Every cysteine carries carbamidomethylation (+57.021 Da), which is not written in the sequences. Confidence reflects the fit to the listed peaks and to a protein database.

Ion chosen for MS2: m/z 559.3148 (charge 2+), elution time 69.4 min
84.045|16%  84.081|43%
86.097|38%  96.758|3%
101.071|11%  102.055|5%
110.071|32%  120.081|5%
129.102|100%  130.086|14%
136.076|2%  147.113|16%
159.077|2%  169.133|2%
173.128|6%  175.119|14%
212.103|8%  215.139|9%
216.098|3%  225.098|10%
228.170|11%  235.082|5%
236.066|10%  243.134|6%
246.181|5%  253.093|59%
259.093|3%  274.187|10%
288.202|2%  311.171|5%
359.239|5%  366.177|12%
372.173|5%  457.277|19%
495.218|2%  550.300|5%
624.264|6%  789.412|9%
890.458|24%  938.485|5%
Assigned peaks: 175.12 [y1 +R] | 288.20 [y2 +I] | 359.24 [y3 +A] | 789.41 [y7] | 890.46 [y8 +T] | 228.17 [b2 +VK] | 550.30 [prec-H2O^2+] | 84.08 [imm. K-NH3] | 86.10 [imm. L/I]
Likeliest peptide: VKTSIDDAIR
Probability: 98%
Modifications: none
Elemental formula: C47H84N14O17
Calculated mass: 1116.6139 Da
Mass error: +1.0 ppm
Bond coverage: 5 of 9
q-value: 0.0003
Neutral mass: 1116.615 Da
Order taken from the database: V1-K2, S4-D7
Apparently also in the isolation window: DHLEEISQQHPNVK (3+), giving 147.11 [y1] | 246.18 [y2] | 253.09 [b2] | 366.18 [b3] | 457.28 [y4] | 495.22 [b4] | 624.26 [b5]

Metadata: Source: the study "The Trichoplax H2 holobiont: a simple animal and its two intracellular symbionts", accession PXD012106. The analysed material came from Trichoplax sp. H2. enzyme=trypsin. Spectra were recorded on Q Exactive using HCD fragmentation.